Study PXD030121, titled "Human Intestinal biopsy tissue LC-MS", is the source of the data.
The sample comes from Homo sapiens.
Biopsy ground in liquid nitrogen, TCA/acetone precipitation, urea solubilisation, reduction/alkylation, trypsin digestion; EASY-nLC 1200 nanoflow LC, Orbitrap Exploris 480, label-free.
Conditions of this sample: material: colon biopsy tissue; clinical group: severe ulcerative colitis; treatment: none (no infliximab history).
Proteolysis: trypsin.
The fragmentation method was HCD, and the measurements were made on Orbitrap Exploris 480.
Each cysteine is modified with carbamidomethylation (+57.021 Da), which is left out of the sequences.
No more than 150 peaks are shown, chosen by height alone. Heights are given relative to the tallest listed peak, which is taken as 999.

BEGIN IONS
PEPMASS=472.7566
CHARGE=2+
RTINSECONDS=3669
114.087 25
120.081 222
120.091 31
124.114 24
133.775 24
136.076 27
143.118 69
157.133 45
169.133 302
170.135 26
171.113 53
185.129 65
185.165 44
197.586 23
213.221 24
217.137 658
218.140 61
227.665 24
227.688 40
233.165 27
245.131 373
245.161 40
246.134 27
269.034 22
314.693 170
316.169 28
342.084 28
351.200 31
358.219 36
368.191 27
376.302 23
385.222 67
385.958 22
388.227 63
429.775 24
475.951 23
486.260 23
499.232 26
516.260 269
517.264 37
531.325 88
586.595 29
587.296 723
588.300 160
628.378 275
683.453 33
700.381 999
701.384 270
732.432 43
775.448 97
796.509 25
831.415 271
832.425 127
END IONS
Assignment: IMIAMLD[Dehydrated]R
Match probability: 85%
Also possible: anything else, 15%
Modifications: dehydration on D7 | Molecular formula: C41H73N11O10S2 | Monoisotopic mass: 943.4983 Da | Precursor error: +0.3 ppm | Matched intensity: 68% | Backbone bonds with an ion: 5 of 7 | Source protein: Grancalcin (GCA, P28676) | Location: 96-103 | Protein's organism: Homo sapiens | Observed mass: 943.499 Da
Peak labels: 385.222: y3+, 516.260: y4+, 587.296: y5+, 700.381: y6+, 831.415: y7+, 245.131: b2+, 358.219: b3+, 368.191: y3-NH3+, 499.232: y4-NH3+, 217.137: a2+, 157.133: internal IA-CO, 185.129: internal IA, 316.169: internal MIA, 218.140: a2+ 13C, 246.134: b2+ 13C, 517.264: y4+ 13C, 588.300: y5+ 13C, 701.384: y6+ 13C, 832.425: y7+ 13C